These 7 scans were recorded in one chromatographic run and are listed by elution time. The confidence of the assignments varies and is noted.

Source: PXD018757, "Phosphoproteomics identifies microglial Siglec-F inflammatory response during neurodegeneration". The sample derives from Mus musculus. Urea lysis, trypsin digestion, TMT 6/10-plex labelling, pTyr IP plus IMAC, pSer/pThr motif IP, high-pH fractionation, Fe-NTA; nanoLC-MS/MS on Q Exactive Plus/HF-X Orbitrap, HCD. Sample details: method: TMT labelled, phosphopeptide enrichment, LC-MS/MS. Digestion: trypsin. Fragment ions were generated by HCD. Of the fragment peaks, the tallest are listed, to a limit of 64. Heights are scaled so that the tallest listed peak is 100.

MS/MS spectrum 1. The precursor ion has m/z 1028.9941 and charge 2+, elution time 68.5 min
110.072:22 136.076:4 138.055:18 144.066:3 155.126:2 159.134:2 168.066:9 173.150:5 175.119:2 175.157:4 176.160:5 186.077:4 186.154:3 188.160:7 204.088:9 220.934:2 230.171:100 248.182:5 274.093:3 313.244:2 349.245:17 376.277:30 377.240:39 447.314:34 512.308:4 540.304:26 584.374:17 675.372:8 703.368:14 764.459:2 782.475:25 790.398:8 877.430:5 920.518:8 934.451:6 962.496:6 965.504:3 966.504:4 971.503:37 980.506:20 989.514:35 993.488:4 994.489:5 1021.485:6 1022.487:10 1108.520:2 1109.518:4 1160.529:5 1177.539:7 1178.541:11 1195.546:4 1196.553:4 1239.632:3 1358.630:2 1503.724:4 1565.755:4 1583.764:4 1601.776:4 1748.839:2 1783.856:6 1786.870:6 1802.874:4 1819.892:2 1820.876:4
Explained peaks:
m/z 376.277: y(1) +K(tmt)
m/z 447.314: y(2) +A
m/z 584.374: y(3) +H
m/z 782.475: y(5) +PT
m/z 377.240: b(1) +(tmt)-F
m/z 540.304: b(2) +Y
m/z 703.368: b(3) +Y
m/z 790.398: b(4) +S
m/z 877.430: b(5) +S
m/z 934.451: b(6) +G
m/z 1021.485: b(7) +S
m/z 1108.520: b(8) +S
m/z 764.459: y(5)-H2O
m/z 1177.539: b(9)-H3PO4
m/z 349.245: a(1)
m/z 512.308: a(2)
m/z 675.372: a(3)
m/z 993.488: a(7)
m/z 110.072: Imm-H
m/z 136.076: Imm-Y
m/z 230.171: tag ion
m/z 994.489: a(7) iso1
m/z 1178.541: b(9)-H3PO4 iso1
Rank 1: (tmt)-FYYSSGSSS(ph)PTHAK(tmt) (95%)
PTMs: a TMT 6/10/11-plex tag on the N-terminus, phosphorylation on S9 and a TMT 6/10/11-plex tag on K14
Organism: Mus musculus
Residues the ladder does not order: P10-T11

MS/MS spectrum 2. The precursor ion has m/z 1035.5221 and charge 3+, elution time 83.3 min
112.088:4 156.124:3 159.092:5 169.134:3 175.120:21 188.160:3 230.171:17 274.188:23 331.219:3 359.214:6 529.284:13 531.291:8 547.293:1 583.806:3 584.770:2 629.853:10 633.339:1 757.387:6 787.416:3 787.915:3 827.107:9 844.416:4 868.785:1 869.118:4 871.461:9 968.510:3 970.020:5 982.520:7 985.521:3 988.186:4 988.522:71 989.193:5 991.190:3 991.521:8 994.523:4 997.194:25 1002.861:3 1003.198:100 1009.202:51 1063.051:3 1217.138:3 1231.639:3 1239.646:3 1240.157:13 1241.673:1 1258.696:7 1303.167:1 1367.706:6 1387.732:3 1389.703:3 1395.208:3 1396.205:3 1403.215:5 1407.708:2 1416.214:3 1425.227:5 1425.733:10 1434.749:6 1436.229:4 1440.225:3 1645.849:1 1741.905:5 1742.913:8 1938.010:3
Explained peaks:
m/z 175.120: y(1) +R
m/z 274.188: y(2) +V
m/z 531.291: y(4) +QE
m/z 757.387: y(6) +PE
m/z 844.416: y(7) +S
m/z 1258.696: y(9) +GK(tmt)
m/z 629.853: y(9)²⁺
m/z 1387.732: y(10) +E
m/z 787.416: y(11)²⁺ +W
m/z 1741.905: y(13) +PA
m/z 871.461: y(13)²⁺
m/z 1938.010: y(15) +PV
m/z 359.214: b(1) +(tmt)-E
m/z 547.293: b(3) +TS
m/z 1241.673: y(9)-NH3
m/z 529.284: b(3)-H2O
m/z 583.806: b(9)-H3PO4²⁺
m/z 633.339: b(10)-H3PO4²⁺
m/z 331.219: a(1)
m/z 1002.861: prec-H3PO4³⁺
m/z 112.088: Imm-R-NH3
m/z 159.092: Imm-W
m/z 230.171: tag ion
m/z 787.915: y(11)²⁺ iso1
m/z 1742.913: y(13) iso1
Rank 1: (tmt)-ETSPT(ph)RGEPVPAWEGK(tmt)SPEQEVR (45%); else (tmt)-ETS(ph)PTRGEPVPAWEGK(tmt)SPEQEVR (45%); else (tmt)-ET(ph)SPTRGEPVPAWEGK(tmt)SPEQEVR (5%)
Organism: Mus musculus

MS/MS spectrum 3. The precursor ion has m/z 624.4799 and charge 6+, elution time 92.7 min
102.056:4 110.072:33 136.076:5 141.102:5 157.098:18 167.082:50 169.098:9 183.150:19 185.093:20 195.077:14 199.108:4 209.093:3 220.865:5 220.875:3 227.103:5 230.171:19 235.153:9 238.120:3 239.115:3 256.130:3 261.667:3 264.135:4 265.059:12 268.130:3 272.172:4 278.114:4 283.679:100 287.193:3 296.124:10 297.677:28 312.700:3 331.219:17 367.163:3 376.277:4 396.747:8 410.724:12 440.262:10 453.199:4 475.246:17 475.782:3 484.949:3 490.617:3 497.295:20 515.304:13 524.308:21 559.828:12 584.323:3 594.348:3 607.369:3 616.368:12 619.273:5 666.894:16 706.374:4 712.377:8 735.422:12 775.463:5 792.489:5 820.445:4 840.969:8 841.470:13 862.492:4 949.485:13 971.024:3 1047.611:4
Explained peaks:
m/z 272.172: y(2) +PR
m/z 312.700: y(5)²⁺ +PVR
m/z 792.489: y(7) +PA
m/z 396.747: y(7)²⁺
m/z 440.262: y(8)²⁺ +S
m/z 475.782: y(9)²⁺ +A
m/z 1047.611: y(10) +P
m/z 524.308: y(10)²⁺
m/z 559.828: y(11)²⁺ +A
m/z 616.368: y(12)²⁺ +L
m/z 666.894: y(13)²⁺ +T
m/z 735.422: y(14)²⁺ +H
m/z 490.617: y(14)³⁺
m/z 840.969: y(16)²⁺ +PN
m/z 331.219: b(1) +(tmt)-T
m/z 607.369: y(5)-NH3
m/z 775.463: y(7)-NH3
m/z 862.492: y(8)-NH3
m/z 515.304: y(10)-H2O²⁺
m/z 497.295: b(3)-H3PO4
m/z 594.348: b(4)-H3PO4
m/z 820.445: b(6)-H3PO4
m/z 949.485: b(7)-H3PO4
m/z 238.120: PAS-H2O internal
m/z 256.130: PAS internal
m/z 453.199: PPEE internal
m/z 102.056: Imm-E
m/z 110.072: Imm-H
m/z 230.171: tag ion
m/z 841.470: y(16)²⁺ iso1
Rank 1: (tmt)-TPS(ph)PPEEPSPLPSPTAS(ph)PNHTLAPASPAPVRPR (30%); else (tmt)-TPS(ph)PPEEPSPLPS(ph)PTASPNHTLAPASPAPVRPR (25%); else (tmt)-TPS(ph)PPEEPS(ph)PLPSPTASPNHTLAPASPAPVRPR (25%)

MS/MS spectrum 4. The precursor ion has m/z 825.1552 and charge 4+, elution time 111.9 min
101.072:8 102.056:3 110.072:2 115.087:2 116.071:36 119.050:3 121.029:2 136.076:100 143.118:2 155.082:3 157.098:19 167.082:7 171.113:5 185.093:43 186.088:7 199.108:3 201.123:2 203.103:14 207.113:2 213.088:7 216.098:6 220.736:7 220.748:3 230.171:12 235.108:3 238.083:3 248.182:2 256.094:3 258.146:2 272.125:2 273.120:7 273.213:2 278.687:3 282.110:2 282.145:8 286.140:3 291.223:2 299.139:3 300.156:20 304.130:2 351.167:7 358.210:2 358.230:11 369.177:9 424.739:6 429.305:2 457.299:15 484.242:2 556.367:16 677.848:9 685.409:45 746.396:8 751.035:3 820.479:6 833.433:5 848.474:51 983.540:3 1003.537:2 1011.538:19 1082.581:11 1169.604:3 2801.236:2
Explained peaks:
m/z 116.071: y(1) +P
m/z 203.103: y(2) +S
m/z 300.156: y(3) +P
m/z 484.242: y(5) +PS
m/z 358.230: b(1) +(tmt)-Q
m/z 457.299: b(2) +V
m/z 556.367: b(3) +V
m/z 685.409: b(4) +E
m/z 848.474: b(5) +Y
m/z 1011.538: b(6) +Y
m/z 1082.581: b(7) +A
m/z 1169.604: b(8) +S
m/z 185.093: y(2)-H2O
m/z 282.145: y(3)-H2O
m/z 369.177: y(4)-H2O
m/z 429.305: a(2)
m/z 820.479: a(5)
m/z 983.540: a(6)
m/z 143.118: GI-CO internal
m/z 155.082: PG internal
m/z 171.113: GI internal
m/z 186.088: QG internal
m/z 199.108: TP internal
m/z 207.113: YA-CO internal
m/z 216.098: SQ internal
m/z 235.108: YA internal
m/z 272.125: SPS internal
m/z 273.120: SQG internal
m/z 286.140: PST internal
m/z 101.072: Imm-Q
m/z 102.056: Imm-E
m/z 136.076: Imm-Y
m/z 230.171: tag ion
Rank 1: (tmt)-QVVEYYASQGIS(ph)PGAPRPSTPAM(ox)TPSPSP (40%); else (tmt)-QVVEYYASQGISPGAPRPST(ph)PAM(ox)TPSPSP (25%); else (tmt)-QVVEYYASQGISPGAPRPSTPAM(ox)T(ph)PSPSP (15%); else (tmt)-QVVEYYASQGISPGAPRPS(ph)TPAM(ox)TPSPSP (10%)
Organism: Mus musculus

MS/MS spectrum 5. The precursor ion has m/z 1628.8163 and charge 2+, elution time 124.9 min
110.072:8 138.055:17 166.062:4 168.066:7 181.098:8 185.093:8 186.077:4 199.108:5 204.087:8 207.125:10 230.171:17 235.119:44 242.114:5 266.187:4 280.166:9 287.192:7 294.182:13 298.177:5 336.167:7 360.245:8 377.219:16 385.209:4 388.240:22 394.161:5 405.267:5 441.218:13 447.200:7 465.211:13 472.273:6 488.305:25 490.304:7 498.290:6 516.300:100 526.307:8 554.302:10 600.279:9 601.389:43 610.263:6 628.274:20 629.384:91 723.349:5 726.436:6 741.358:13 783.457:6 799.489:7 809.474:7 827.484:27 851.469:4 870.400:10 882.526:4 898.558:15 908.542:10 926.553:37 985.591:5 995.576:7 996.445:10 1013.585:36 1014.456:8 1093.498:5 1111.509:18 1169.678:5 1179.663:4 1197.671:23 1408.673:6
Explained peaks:
m/z 287.192: b(1) +(tmt)-G
m/z 388.240: b(2) +T
m/z 516.300: b(3) +Q
m/z 629.384: b(4) +L
m/z 726.436: b(5) +P
m/z 827.484: b(6) +T
m/z 926.553: b(7) +V
m/z 1013.585: b(8) +S
m/z 1197.671: b(10) +PS
m/z 185.093: y(2)-H3PO4
m/z 242.114: y(3)-H3PO4
m/z 1014.456: y(9)-H3PO4
m/z 1111.509: y(10)-H3PO4
m/z 1408.673: y(13)-H3PO4
m/z 498.290: b(3)-H2O
m/z 809.474: b(6)-H2O
m/z 908.542: b(7)-H2O
m/z 995.576: b(8)-H2O
m/z 1179.663: b(10)-H2O
m/z 360.245: a(2)
m/z 488.305: a(3)
m/z 601.389: a(4)
m/z 799.489: a(6)
m/z 898.558: a(7)
m/z 985.591: a(8)
m/z 1169.678: a(10)
m/z 181.098: PT-H2O internal
m/z 199.108: PT internal
m/z 207.125: PH-CO internal
m/z 235.119: PH internal
m/z 280.166: PTV-H2O internal
m/z 294.182: PPV internal
m/z 298.177: PTV internal
m/z 336.167: PHT internal
m/z 385.209: PTVS internal
m/z 394.161: TEY internal
m/z 441.218: PPVM(ox) internal
m/z 465.211: PHTE internal
m/z 554.302: PPVM(ox)I internal
m/z 628.274: PHTEY internal
m/z 741.358: PHTEYI internal
m/z 110.072: Imm-H
m/z 230.171: tag ion
Rank 1: (tmt)-GTQLPTVSPSPPVM(ox)IPTVPHTEYIEGS(ph)P (70%); else (tmt)-GTQLPTVSPSPPVM(ox)IPTVPHT(ph)EYIEGSP (25%)
Organism: Mus musculus

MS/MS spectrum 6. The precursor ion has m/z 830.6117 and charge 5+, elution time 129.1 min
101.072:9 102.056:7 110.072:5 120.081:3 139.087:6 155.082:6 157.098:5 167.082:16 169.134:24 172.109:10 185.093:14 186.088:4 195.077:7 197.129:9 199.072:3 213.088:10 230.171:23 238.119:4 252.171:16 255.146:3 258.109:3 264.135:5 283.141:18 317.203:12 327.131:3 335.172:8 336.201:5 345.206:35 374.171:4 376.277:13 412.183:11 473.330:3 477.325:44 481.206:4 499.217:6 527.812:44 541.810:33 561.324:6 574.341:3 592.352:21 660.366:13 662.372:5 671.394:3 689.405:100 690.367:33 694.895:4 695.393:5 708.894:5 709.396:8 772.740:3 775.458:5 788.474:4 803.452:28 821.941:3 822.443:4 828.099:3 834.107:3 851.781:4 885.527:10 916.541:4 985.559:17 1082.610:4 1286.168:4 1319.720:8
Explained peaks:
m/z 376.277: y(1) +K(tmt)
m/z 477.325: y(2) +T
m/z 592.352: y(3) +D
m/z 689.405: y(4) +P
m/z 345.206: y(4)²⁺
m/z 788.474: y(5) +V
m/z 885.527: y(6) +P
m/z 317.203: b(1) +(tmt)-S
m/z 561.324: b(3) +PF
m/z 690.367: b(4) +E
m/z 803.452: b(5) +I
m/z 916.541: b(6) +I
m/z 574.341: y(3)-H2O
m/z 671.394: y(4)-H2O
m/z 336.201: y(4)-H2O²⁺
m/z 985.559: b(7)-H3PO4
m/z 1082.610: b(8)-H3PO4
m/z 662.372: a(4)
m/z 775.458: a(5)
m/z 155.082: PG internal
m/z 157.098: SP-CO internal
m/z 167.082: SP-H2O internal
m/z 169.134: VP-CO internal
m/z 185.093: SP internal
m/z 186.088: GQ internal
m/z 197.129: VP internal
m/z 213.088: PD internal
m/z 258.109: QE internal
m/z 283.141: PGQ internal
m/z 374.171: PFE internal
m/z 412.183: PGQE internal
m/z 101.072: Imm-Q
m/z 102.056: Imm-E
m/z 120.081: Imm-F
m/z 230.171: tag ion
Rank 1: (tmt)-SPFEIIS(ph)PPASPPEMTGQRVPSAPGQES(ph)PVPDTK(tmt) (45%); else (tmt)-SPFEIIS(ph)PPAS(ph)PPEMTGQRVPSAPGQESPVPDTK(tmt) (30%); else (tmt)-SPFEIIS(ph)PPASPPEMTGQRVPS(ph)APGQESPVPDTK(tmt) (5%)
Organism: Mus musculus

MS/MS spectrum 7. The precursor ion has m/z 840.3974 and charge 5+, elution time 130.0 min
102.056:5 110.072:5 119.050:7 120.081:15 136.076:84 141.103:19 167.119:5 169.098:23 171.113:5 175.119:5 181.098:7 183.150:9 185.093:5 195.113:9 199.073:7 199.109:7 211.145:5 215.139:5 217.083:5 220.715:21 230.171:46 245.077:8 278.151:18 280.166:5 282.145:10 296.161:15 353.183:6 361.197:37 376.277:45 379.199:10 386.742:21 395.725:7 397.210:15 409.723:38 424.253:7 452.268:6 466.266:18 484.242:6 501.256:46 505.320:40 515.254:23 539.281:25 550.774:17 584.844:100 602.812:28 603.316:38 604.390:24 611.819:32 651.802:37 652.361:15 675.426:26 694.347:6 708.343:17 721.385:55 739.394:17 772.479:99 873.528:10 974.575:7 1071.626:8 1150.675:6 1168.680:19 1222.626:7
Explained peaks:
m/z 376.277: y(1) +K(tmt)
m/z 505.320: y(2) +E
m/z 604.390: y(3) +V
m/z 675.426: y(4) +A
m/z 772.479: y(5) +P
m/z 386.742: y(5)²⁺
m/z 873.528: y(6) +T
m/z 974.575: y(7) +T
m/z 1071.626: y(8) +P
m/z 1168.680: y(9) +P
m/z 584.844: y(9)²⁺
m/z 424.253: b(2) +(tmt)-GH
m/z 539.281: b(3) +D
m/z 652.361: b(4) +L
m/z 515.254: b(7)²⁺ +S(ph)PL
m/z 550.774: b(8)²⁺ +A
m/z 651.802: b(10)²⁺ +SD
m/z 708.343: b(11)²⁺ +I
m/z 1150.675: y(9)-H2O
m/z 721.385: b(5)-H3PO4
m/z 361.197: b(5)-H3PO4²⁺
m/z 409.723: b(6)-H3PO4²⁺
m/z 466.266: b(7)-H3PO4²⁺
m/z 602.812: b(10)-H3PO4²⁺
m/z 141.103: PA-CO internal
m/z 167.119: PP-CO internal
m/z 169.098: PA internal
m/z 171.113: AV internal
m/z 181.098: PT-H2O internal
m/z 183.150: PL-CO internal
m/z 195.113: PP internal
m/z 199.109: PT internal
m/z 211.145: PL internal
m/z 215.139: LT internal
m/z 217.083: DE-CO internal
m/z 245.077: DE internal
m/z 278.151: PPT-H2O internal
m/z 296.161: PPT internal
m/z 397.210: PPTT internal
m/z 484.242: PLASD internal
m/z 102.056: Imm-E
m/z 110.072: Imm-H
m/z 136.076: Imm-Y
m/z 230.171: tag ion
m/z 603.316: b(10)-H3PO4²⁺ iso1
Rank 1: (tmt)-GHDLS(ph)PLASDILTNTSGSM(ox)DEGDDYLPPTTPAVEK(tmt) (90%)
PTMs: a TMT 6/10/11-plex tag on the N-terminus, phosphorylation on S5, oxidation on M19 and a TMT 6/10/11-plex tag on K35
Organism: Mus musculus
Residues the ladder does not order: G1-H2, S5-L7, S9-D10, L12-L26